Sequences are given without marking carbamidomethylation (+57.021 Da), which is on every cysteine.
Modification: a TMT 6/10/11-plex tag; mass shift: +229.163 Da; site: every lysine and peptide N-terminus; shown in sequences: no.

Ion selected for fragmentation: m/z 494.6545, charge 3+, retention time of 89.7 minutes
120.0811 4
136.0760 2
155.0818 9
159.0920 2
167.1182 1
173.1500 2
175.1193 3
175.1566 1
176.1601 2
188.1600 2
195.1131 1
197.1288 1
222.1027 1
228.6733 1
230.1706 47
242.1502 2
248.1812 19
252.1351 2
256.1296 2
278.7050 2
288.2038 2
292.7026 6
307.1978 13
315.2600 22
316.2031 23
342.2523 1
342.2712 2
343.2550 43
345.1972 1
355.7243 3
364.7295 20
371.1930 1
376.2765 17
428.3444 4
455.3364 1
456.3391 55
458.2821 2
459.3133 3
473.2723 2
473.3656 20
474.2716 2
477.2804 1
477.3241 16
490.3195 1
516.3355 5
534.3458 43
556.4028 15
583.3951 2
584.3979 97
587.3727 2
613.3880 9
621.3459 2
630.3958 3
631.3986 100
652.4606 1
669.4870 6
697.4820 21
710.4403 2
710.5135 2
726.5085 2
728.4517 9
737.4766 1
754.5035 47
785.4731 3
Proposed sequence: ILQLGPPGTK
Assignment confidence: near certain
Close rivals: n/a
PTMs: only the fixed ones; Chemical formula: C63[13C]8H122N14[15N]2O17; Calculated monoisotopic mass: 1480.9383 Da; Explained intensity: 87%; Source protein: Isoform 2 of Ankyrin-2 (Ank2, Q8C8R3-2); Species: Mus musculus
Peaks accounted for: 155.0818 = internal GP | 167.1182 = internal PP-CO | 195.1131 = internal PP | 230.1706 = whole tag | 242.1502 = internal LQ | 252.1351 = internal GPP | 256.1296 = internal PGT | 307.1978 = y4-H2O 2+ | 315.2600 = a1 | 316.2031 = y4 2+ | 343.2550 = b1 | 355.7243 = y5-H2O 2+ | 364.7295 = y5 2+ | 376.2765 = y1 | 428.3444 = a2 | 456.3391 = b2 | 459.3133 = y2-H2O | 477.3241 = y2 | 516.3355 = y3-H2O | 534.3458 = y3 | 556.4028 = a3 | 584.3979 = b3 | 613.3880 = y4-H2O | 631.3986 = y4 | 669.4870 = a4 | 697.4820 = b4 | 710.4403 = y5-H2O | 726.5085 = a5 | 728.4517 = y5 | 737.4766 = b5-NH3 | 754.5035 = b5 | 785.4731 = y6

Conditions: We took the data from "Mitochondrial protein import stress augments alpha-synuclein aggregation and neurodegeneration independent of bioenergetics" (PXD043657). Organism: Mus musculus. Sample conditions: material: spinal cord, Triton X-100 insoluble fraction; extract: 0.5% Triton X-100 insoluble fraction. Proteins were cut into peptides with trypsin. Tandem mass spectra were obtained on Orbitrap Fusion Lumos.